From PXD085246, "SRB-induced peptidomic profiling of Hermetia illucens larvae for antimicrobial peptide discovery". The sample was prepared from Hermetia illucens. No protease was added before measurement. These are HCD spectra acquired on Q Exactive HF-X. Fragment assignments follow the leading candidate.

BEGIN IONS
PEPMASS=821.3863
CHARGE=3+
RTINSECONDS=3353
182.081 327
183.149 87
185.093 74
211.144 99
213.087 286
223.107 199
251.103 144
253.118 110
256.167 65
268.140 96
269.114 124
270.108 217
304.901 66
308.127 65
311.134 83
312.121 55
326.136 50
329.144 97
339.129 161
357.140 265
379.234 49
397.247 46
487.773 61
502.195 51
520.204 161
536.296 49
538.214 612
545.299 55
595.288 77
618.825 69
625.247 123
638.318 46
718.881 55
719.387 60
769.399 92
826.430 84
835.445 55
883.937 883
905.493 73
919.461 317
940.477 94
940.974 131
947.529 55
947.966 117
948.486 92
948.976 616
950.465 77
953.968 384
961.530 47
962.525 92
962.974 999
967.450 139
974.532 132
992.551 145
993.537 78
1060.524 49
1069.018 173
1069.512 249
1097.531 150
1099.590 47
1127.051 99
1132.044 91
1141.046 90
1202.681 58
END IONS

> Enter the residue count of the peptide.
Residues: 23.

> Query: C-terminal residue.
Tyrosine, written Y.

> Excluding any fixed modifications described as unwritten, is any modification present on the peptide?
Yes, specifically cyclisation to pyroglutamate on the N-terminus.

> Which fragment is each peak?
182.081,y1
269.114,y2
326.136,y3
538.214,y5
625.247,y6
268.140,b2
595.288,b5
967.450,b9
618.825,b11^2+
718.881,b13^2+
769.399,b14^2+
826.430,b15^2+
883.937,b16^2+
919.461,b17^2+
962.974,b18^2+
1069.018,b20^2+
1097.531,b21^2+
1141.046,b22^2+
251.103,y2-H2O
308.127,y3-H2O
520.204,y5-H2O
953.968,b18-H2O^2+
1132.044,b22-H2O^2+
185.093,int SP
213.087,int PD
270.108,int PDG
357.140,int SPDG
719.387,b13^2+ iso1
1069.512,b20^2+ iso1

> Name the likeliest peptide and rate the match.
[Gln->pyro-Glu]-QRTPEATAEIRSLTNDASPDGSY, 99%